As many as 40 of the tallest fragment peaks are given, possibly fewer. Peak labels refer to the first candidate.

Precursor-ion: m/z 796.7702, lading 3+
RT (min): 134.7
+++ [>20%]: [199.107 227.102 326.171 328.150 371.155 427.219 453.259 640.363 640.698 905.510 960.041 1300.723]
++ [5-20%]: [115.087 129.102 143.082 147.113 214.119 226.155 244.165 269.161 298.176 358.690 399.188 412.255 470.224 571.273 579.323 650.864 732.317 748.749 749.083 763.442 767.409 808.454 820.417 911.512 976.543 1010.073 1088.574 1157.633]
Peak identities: 147.113: y1, 244.165: y2, 412.255: y4, 808.454: y8, 905.510: y9, 453.259: y9 2+, 976.543: y10, 1300.723: y14, 650.864: y14 2+, 763.442: y16 2+, 911.512: y19 2+, 960.041: y20 2+, 748.749: y23 3+, 371.155: b3, 470.224: b4, 1088.574: b10, 129.102: y1-H2O, 226.155: y2-H2O, 298.176: y3-NH3, 214.119: a2, 115.087: AA-CO internal, 143.082: AA internal, 199.107: PE-CO internal, 227.102: PE internal, 326.171: PEV internal, 749.083: y23 3+ M+1
Peptide: (carb)-TPEVPPAQPKPGVAAPPEVAPAPK (highly likely)
Mods: carbamylation on the N-terminus; Elemental formula: C109H174N28O32; Precursor mass error: +1.6 ppm; Organism: Homo sapiens

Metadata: Source organism: Homo sapiens. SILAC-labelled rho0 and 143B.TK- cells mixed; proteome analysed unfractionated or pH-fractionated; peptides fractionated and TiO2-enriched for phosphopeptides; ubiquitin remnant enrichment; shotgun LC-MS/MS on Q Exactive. Conditions of this sample: material: cells; strain: 143B.TK- and its rho0 derivative (mixed); method: SILAC labelling, Q Exactive; silac mix: rho0 cells versus parental 143B.TK- cells. Digestion enzyme: trypsin. Dissociation method: HCD.